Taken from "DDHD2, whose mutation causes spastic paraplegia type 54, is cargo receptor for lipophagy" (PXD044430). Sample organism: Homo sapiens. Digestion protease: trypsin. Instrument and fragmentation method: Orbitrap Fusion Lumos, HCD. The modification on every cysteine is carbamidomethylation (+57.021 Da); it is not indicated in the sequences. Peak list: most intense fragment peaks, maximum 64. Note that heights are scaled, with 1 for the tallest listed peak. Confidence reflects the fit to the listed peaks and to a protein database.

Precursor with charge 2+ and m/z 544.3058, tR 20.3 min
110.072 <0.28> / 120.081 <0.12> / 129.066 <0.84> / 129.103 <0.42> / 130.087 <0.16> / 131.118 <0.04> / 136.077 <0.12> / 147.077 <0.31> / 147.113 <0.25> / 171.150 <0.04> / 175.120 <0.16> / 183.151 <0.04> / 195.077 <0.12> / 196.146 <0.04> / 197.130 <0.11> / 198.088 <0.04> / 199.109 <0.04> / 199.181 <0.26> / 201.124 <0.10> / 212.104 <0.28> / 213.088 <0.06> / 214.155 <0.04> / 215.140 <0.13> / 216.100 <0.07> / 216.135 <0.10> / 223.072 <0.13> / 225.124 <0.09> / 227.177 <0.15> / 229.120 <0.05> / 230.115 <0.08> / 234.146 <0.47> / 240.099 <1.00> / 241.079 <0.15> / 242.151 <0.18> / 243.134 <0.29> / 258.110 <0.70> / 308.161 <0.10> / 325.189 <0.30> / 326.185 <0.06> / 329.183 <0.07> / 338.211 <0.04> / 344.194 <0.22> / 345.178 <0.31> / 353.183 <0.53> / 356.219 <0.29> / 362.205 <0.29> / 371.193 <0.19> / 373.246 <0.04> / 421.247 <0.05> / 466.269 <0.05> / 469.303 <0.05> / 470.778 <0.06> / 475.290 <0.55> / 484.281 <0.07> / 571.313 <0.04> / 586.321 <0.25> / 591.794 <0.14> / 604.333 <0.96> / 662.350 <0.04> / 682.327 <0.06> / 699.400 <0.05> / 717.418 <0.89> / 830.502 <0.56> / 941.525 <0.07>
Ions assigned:
y1 +K	147.113
y2 +S	234.146
y3 +Q	362.205
y4 +L	475.290
y5 +E	604.333
y6 +I	717.418
y7 +I	830.502
b2 +EQ	258.110
b3 +I	371.193
b4 +I	484.281
y1-H2O	129.103
y1-NH3	130.087
y2-H2O	216.135
y3-H2O	344.194
y3-NH3	345.178
y5-H2O	586.321
y6-H2O	699.400
y8-H2O++	470.778
b2-H2O	240.099
b3-H2O	353.183
b4-H2O	466.269
a2	230.115
internal QS-H2O	198.088
internal II-CO	199.181
internal QI-CO	214.155
internal IE-CO	215.140
internal QS	216.100
internal IE-H2O	225.124
internal II	227.177
internal QI	242.151
internal IE	243.134
internal LQS	329.183
internal IIE-H2O	338.211
internal IIE	356.219
internal IIEL	469.303
Sequence: EQIIELQSK [almost certain]
Modified residues: none | Calculated mass: 1086.5921 Da | Mass error: +4.6 ppm | Protein: RB1-inducible coiled-coil protein 1 (RB1CC1, Q8TDY2) | Taxon: Homo sapiens | Neutral mass: 1086.597 Da